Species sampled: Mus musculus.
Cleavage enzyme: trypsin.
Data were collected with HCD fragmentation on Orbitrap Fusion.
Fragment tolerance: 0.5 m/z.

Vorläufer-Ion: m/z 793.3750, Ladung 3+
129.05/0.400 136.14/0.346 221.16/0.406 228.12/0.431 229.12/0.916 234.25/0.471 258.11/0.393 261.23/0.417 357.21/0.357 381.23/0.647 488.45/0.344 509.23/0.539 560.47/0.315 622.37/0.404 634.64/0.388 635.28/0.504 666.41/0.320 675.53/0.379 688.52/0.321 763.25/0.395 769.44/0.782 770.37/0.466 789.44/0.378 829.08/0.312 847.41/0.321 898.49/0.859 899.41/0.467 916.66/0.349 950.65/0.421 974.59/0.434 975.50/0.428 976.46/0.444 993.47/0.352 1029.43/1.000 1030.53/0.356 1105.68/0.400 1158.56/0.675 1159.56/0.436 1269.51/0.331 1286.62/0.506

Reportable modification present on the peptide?
No, there is none to report.

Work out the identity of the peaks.
234.25 y2; 381.23 y3; 509.23 y4; 622.37 y5; 769.44 y6; 898.49 y7; 1029.43 y8; 1158.56 y9; 1286.62 y10; 635.28 b5; 763.25 b6; 993.47 b8; 675.53 b11(2+); 847.41 b7-NH3; 976.46 b8-NH3; 666.41 b11-H2O(2+); 770.37 y6 13C; 899.41 y7 13C; 1030.53 y8 13C; 1159.56 y9 13C

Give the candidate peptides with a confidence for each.
FMENLQTEVQEMEFLQFSK (near certain, 99%)

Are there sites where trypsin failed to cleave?
No missed cleavages.

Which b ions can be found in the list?
b5, b6, b8 and b11.

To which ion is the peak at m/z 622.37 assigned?
At m/z 622.37: y5, corresponding to the last 5 residues (LQFSK), charge 1+.